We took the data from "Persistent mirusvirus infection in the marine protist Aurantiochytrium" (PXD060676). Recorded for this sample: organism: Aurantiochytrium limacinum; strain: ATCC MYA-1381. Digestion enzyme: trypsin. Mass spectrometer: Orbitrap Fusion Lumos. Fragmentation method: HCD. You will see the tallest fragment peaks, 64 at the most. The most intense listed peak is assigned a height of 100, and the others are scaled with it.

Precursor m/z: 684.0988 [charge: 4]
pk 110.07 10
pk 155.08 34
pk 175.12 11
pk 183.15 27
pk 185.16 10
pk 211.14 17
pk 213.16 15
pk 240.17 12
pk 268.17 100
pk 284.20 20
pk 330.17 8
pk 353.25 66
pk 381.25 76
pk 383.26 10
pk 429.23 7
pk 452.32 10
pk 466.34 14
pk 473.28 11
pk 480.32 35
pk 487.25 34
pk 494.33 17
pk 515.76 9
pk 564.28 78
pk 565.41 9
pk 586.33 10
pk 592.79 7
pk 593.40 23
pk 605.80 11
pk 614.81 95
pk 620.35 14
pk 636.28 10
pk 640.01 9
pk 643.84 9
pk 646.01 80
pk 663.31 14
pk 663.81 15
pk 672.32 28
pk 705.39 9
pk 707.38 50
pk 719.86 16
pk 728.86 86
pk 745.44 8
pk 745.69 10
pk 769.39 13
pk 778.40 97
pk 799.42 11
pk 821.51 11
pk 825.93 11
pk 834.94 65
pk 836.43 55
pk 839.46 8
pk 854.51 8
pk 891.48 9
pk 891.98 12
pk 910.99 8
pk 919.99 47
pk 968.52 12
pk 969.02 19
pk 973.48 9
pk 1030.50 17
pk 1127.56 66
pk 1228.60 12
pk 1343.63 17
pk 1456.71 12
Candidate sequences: no confident match
Observed mass: 2732.366 Da